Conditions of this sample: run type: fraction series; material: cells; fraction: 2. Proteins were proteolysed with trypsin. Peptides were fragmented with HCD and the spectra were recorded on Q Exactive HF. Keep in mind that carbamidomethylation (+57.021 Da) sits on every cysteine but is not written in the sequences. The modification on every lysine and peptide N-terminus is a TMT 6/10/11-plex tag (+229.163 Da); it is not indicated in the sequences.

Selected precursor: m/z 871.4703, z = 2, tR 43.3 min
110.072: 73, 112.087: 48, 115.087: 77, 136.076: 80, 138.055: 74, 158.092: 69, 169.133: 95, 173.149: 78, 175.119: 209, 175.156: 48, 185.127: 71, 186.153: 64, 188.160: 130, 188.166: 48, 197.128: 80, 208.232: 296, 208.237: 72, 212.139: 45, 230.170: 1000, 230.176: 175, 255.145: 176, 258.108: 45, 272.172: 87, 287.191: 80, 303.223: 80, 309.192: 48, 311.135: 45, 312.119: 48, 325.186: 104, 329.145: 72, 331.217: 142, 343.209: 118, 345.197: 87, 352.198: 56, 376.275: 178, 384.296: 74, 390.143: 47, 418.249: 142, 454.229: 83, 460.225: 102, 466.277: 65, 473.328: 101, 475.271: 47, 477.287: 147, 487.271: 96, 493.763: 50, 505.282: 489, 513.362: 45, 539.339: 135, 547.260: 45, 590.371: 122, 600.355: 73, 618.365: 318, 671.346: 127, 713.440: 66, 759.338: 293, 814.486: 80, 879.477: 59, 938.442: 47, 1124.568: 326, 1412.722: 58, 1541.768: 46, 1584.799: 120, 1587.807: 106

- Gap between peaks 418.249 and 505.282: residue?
  They sit 87.033 apart, and that matches serine (S) (residue mass 87.032).

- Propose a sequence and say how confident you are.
  TSSIPVQEAQEAPR (firm)

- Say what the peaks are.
  imm(R-NH3) (112.087) | y(1)-NH3 (158.092) | y(1) (175.119) | tag ion (230.170) | y(2)-NH3 (255.145) | y(2) (272.172) | a(1) (303.223) | int QEA-H2O (311.135) | int PVQ (325.186) | int QEA (329.145) | b(1) (331.217) | y(3) (343.209) | b(2) (418.249) | int PVQE (454.229) | a(3) (477.287) | b(3)-H2O (487.271) | b(3) (505.282) | a(4) (590.371) | b(4)-H2O (600.355) | b(4) (618.365) | y(6) (671.346) | b(6) (814.486) | y(10) (1124.568)

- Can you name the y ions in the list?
  y1, y2, y3, y6 and y10.

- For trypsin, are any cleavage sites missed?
  Missed sites: 0.

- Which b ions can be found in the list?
  b1, b2, b3, b4 and b6.